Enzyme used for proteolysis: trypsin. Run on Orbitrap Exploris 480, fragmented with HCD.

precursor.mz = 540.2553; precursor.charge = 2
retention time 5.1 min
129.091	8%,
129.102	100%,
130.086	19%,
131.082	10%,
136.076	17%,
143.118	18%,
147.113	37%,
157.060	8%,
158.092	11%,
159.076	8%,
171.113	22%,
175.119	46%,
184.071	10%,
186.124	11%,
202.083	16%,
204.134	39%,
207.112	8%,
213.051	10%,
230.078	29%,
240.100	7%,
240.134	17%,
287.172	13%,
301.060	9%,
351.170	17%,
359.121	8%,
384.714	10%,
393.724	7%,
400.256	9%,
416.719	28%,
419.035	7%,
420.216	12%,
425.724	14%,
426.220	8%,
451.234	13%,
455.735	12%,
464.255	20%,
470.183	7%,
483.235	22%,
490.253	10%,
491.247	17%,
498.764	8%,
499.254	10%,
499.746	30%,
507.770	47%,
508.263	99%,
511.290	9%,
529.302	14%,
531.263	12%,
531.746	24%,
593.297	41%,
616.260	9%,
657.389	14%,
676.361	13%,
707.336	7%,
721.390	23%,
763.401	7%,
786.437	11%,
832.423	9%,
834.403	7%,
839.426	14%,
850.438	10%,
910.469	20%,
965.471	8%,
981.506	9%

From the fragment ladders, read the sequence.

The 2+ precursor ion, m/z 540.2553, has neutral mass 1078.496 Da.

y series, C-terminal end first, starting from the mass of water plus a proton (19.018):
y1 147.113: +128.095 = K
y2 204.134: +57.021 = G
y3 351.170: +147.036 = M(+15.99)
y4 464.255: +113.085 = L/I
y5 593.297: +129.042 = E
y6 721.390: +128.093 = K
y7 850.438: +129.048 = E
y8 965.471: +115.033 = D
From the last y ion up to MH+: 114.03 = N

The b ladder begins at 1.007 (a proton) and is read from the N-terminus:
b2 230.078: +229.071 = perhaps D + N (order unknown)
b3 359.121: +129.043 = E
b5 616.260: +257.139 = perhaps E + K, or R + T (order unknown)

We match the spectrum to NDEKELM(ox)GK, calculated mass 1078.496 Da. The steps do not tell L from I, so the letters chosen there are not shown by the ladders.

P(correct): 99%
Labelled peaks:
- y1-H2O, 129.102
- y1-NH3, 130.086
- y1, 147.113
- y2-H2O, 186.124
- a2, 202.083
- y2, 204.134
- b2-NH3, 213.051
- b2, 230.078
- y3-CH4SO, 287.172
- y3, 351.170
- b3, 359.121
- y7-CH4SO(2+), 393.724
- y4-CH4SO, 400.256
- y7-H2O(2+), 416.719
- y7(2+), 425.724
- y8-CH4SO(2+), 451.234
- y4, 464.255
- b4-NH3, 470.183
- y8(2+), 483.235
- y5-CH4SO, 529.302
- precursor-NH3(2+), 531.746
- y5, 593.297
- b5, 616.260
- y6, 721.390
- y7-CH4SO, 786.437
- y7-H2O, 832.423
- y7, 850.438
- y8, 965.471